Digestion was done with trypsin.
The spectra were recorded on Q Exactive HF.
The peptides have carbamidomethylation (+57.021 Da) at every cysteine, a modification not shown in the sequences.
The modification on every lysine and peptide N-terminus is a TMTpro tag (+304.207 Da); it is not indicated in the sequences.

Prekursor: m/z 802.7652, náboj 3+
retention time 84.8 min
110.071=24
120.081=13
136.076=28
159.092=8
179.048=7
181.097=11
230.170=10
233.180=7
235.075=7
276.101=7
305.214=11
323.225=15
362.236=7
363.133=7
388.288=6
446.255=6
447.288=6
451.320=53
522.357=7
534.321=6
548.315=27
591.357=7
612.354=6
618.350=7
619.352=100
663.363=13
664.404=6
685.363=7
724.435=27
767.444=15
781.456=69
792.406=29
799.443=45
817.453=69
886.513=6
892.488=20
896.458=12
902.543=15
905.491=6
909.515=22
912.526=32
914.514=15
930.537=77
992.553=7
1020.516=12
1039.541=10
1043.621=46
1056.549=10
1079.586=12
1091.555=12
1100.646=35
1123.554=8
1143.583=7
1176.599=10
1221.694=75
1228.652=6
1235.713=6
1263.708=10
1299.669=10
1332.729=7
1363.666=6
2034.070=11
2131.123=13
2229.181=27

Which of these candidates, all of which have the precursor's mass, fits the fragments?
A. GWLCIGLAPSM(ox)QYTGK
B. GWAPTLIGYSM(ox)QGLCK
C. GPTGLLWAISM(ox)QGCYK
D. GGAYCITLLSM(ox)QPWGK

Option: B; peptide: GWAPTLIGYSM(ox)QGLCK. The counts of b and y ions that match are 3 for A, 15 for B, 3 for C and 2 for D.

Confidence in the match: secure
Fragment assignments:
m/z 451.320: y1
m/z 724.435: y3
m/z 781.456: y4
m/z 909.515: y5
m/z 1056.549: y6
m/z 1143.583: y7
m/z 1363.666: y9
m/z 362.236: b1
m/z 548.315: b2
m/z 619.352: b3
m/z 817.453: b5
m/z 930.537: b6
m/z 1043.621: b7
m/z 1100.646: b8
m/z 1263.708: b9
m/z 892.488: y5-NH3
m/z 992.553: y6-CH4SO
m/z 1079.586: y7-CH4SO
m/z 1299.669: y9-CH4SO
m/z 799.443: b5-H2O
m/z 912.526: b6-H2O
m/z 1332.729: b10-H2O
m/z 591.357: a3
m/z 902.543: a6
m/z 1235.713: a9
m/z 235.075: int(SM(ox))
m/z 276.101: int(M(ox)Q)
m/z 363.133: int(SM(ox)Q)
m/z 136.076: Imm-Y
m/z 159.092: Imm-W
m/z 305.214: intact tag